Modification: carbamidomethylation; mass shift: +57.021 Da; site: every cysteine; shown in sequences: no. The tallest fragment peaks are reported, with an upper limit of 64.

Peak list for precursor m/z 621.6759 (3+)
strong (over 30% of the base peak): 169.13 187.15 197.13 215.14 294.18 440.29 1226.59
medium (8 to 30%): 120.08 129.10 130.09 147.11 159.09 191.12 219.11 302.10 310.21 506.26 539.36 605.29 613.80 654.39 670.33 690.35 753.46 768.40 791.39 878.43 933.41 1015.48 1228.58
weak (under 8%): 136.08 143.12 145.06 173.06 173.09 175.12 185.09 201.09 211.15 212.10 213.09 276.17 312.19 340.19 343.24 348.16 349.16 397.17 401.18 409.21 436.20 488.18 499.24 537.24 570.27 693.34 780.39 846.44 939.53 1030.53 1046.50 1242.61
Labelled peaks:
ion	m/z
a2+	187.15
b2+	215.14
b2-H2O+	197.13
y11+	1226.59
y2+	294.18
y6+	690.35
F immonium	120.08
y11++	613.80
b3-H2O+	310.21
y1-H2O+	129.10
y12++	670.33
y4+	506.26
y14++	768.40
y1+	147.11
y8+	878.43
y1-NH3+	130.09
y7+	791.39
y9+	1015.48
y11-NH3++	605.29
int PNHST	537.24
int IP	211.15
y2-H2O+	276.17
int PD	213.09
y9-H2O++	499.24
int PNHS	436.20
int PNH	349.16
int PN	212.10
y3+	409.21
int PSPD	397.17
int PS	185.09
Candidate sequences:
#1 TLIPVIPNHSTPSPDFK (prob. 0.99)
PTMs: none | Molecular formula: C86H135N21O25 | Intensity explained: 68% | Backbone bonds with an ion: 12 of 16 | Neutral mass: 1862.006 Da | Residues the ladder does not order: T1-L2, P4-V5, P7-N8, P12-S13

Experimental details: Sample organism: Arabidopsis thaliana. Sample conditions: strain: Col-0; genotype: wild type; material: seedlings (cotyledons); treatment: lincomycin; time: 6 days after sowing; extract: soluble protein fraction. Digestion: trypsin. Measurements were performed with Q Exactive as the instrument.